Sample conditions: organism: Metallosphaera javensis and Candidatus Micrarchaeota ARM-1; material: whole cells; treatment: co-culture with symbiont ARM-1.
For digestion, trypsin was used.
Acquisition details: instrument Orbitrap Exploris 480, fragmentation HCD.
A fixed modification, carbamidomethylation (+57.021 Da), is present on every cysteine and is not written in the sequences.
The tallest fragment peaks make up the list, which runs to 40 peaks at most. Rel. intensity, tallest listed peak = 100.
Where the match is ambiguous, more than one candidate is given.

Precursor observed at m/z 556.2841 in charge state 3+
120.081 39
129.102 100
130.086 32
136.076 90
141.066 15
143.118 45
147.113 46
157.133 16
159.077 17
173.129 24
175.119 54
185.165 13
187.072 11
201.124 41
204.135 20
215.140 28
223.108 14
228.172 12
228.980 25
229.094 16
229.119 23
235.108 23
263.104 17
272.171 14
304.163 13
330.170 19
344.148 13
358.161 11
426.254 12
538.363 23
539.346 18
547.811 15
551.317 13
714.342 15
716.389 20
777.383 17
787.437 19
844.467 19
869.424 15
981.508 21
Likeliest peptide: ISEQDLGHAALVEER
Posterior probability: 99%
Other contenders: none
Molecular formula: C70H115N21O26 | Monoisotopic mass: 1665.8322 Da | Precursor error: -1.0 ppm | Share of listed intensity explained: 25% | Backbone bonds with an ion: 9 of 14 | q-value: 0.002 | Observed mass: 1665.830 Da | Termini: one end was not made by the enzyme
Fragment assignments:
* 173.129 = a2
* 175.119 = y1
* 201.124 = b2
* 304.163 = y2
* 330.170 = b3
* 358.161 = internal-VEE
* 547.811 = y10^2
* 716.389 = y6
* 777.383 = y14^2
* 787.437 = y7
* 981.508 = y9